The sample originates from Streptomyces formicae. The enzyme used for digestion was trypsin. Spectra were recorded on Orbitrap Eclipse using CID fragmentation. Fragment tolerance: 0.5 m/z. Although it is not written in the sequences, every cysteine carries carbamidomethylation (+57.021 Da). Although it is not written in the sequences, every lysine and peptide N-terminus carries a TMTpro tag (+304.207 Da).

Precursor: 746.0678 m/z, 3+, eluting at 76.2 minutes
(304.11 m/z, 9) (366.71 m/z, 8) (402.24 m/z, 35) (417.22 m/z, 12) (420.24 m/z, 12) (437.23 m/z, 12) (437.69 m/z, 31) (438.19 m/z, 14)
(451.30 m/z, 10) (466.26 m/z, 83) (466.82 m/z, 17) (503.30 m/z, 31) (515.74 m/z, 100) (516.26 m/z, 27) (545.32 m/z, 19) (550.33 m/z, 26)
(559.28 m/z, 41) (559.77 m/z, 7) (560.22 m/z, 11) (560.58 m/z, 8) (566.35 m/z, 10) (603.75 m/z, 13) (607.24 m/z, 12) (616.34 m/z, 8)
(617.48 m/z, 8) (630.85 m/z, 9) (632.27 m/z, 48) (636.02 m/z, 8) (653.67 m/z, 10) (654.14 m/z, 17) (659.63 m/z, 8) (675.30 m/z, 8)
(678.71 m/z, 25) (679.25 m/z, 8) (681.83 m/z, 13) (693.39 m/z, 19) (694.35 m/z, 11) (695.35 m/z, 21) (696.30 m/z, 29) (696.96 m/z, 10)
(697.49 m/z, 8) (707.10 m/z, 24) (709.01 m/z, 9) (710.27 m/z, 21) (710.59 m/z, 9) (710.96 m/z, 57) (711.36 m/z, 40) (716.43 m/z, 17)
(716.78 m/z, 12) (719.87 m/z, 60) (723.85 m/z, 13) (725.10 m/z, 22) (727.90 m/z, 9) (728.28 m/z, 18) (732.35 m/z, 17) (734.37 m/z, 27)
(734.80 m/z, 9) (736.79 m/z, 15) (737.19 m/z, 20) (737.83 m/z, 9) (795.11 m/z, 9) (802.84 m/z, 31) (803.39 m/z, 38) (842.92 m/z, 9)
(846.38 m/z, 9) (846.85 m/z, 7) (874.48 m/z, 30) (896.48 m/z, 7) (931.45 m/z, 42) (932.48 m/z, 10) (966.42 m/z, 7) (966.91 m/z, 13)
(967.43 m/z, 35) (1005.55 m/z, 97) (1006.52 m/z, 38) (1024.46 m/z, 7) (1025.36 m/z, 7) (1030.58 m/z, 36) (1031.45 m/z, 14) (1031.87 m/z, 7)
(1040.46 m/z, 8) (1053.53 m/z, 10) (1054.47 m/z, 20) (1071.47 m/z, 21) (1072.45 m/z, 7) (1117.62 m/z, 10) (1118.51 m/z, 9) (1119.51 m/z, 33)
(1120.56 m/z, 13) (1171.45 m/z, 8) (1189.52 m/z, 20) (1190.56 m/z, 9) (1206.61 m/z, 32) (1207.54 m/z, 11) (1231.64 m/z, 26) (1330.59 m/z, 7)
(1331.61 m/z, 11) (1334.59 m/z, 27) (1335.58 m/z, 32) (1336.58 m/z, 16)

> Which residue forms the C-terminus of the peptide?
R, arginine.

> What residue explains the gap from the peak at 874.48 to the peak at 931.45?
Gap 56.97: glycine (G), residue mass 57.02.

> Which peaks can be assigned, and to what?
304.11 → y2
417.22 → y3
545.32 → y4
632.27 → y5
1005.55 → y8
503.30 → y8++
1119.51 → y9
560.58 → y9++
1206.61 → y10
603.75 → y10++
681.83 → y12++
617.48 → b3
732.35 → b4
366.71 → b4++
803.39 → b5
874.48 → b6
931.45 → b7
1030.58 → b8
1117.62 → b9
559.28 → b9++
1231.64 → b10
616.34 → b10++
802.84 → b13++
967.43 → b16++
846.38 → b14++ or y16++
932.48 → b7 isotope
1006.52 → y8 isotope
1031.45 → b8 isotope
1118.51 → b9 isotope
1120.56 → y9 isotope
1207.54 → y10 isotope

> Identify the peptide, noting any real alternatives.
QLADAAGVSNPYLSQIER - very high, 99%

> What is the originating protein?
Transcriptional regulator, XRE family (KY5_3755c, A0A291QBD1), residues 26 to 43; the same sequence is also encoded elsewhere (other genes: 1).

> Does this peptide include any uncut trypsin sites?
None present.

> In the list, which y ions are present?
y2, y3, y4, y5, y8, y9, y10 and y12.

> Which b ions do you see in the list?
b3, b4, b5, b6, b7, b8, b9, b10, b13 and b16.